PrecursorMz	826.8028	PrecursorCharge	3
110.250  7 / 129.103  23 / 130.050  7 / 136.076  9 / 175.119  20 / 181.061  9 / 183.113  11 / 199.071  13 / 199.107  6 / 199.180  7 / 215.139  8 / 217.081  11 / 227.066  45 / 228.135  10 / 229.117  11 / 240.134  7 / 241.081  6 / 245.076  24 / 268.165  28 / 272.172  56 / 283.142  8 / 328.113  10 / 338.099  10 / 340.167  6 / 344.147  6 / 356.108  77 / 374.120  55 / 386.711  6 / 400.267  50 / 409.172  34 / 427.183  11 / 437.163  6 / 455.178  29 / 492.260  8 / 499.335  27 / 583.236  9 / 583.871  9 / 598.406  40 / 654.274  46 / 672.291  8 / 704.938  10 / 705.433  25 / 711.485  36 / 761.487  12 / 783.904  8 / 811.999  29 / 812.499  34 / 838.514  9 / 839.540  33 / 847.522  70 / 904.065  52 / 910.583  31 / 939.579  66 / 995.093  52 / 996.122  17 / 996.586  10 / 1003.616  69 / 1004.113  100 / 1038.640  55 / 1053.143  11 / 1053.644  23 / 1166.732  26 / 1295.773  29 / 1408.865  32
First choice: EDEVQAIATLIEKQAQIVVKPR - 0.99
Mods: none; Chemical formula: C109H188N30O35; Backbone bonds with an ion: 20 of 21; Taxon: Homo sapiens; Neutral mass: 2477.387 Da; Stretches of unproven order: E1-D2
Fragment matches: y_1 +R at 175.119, y_2 +P at 272.172, y_3 +K at 400.267, y_4 +V at 499.335, y_5 +V at 598.406, y_6 +I at 711.485, y_7 +Q at 839.540, y_8 +A at 910.583, y_9 +Q at 1038.640, y_10 +K at 1166.732, y_10 2+ at 583.871, y_11 +E at 1295.773, y_12 +I at 1408.865, y_12 2+ at 704.938, y_13 2+ +L at 761.487, y_14 2+ +T at 811.999, y_15 2+ +A at 847.522, y_16 2+ +I at 904.065, y_17 2+ +A at 939.579, y_18 2+ +Q at 1003.616, y_19 2+ +V at 1053.143, b_2 +ED at 245.076, b_3 +E at 374.120, b_6 +VQA at 672.291, y_15-H2O 2+ at 838.514, y_18-NH3 2+ at 995.093, b_2-H2O at 227.066, b_3-H2O at 356.108, b_4-H2O at 455.178, b_5-H2O at 583.236, b_6-H2O at 654.274, a_2 at 217.081, int. TL at 215.139, int. VQ at 228.135, int. EV at 229.117, int. DEV at 344.147, y_14 2+ iso1 at 812.499, y_18 2+ iso1 at 1004.113, y_19 2+ iso1 at 1053.644

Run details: Sample species: Homo sapiens. Enzyme used for proteolysis: trypsin. Fragmented using HCD.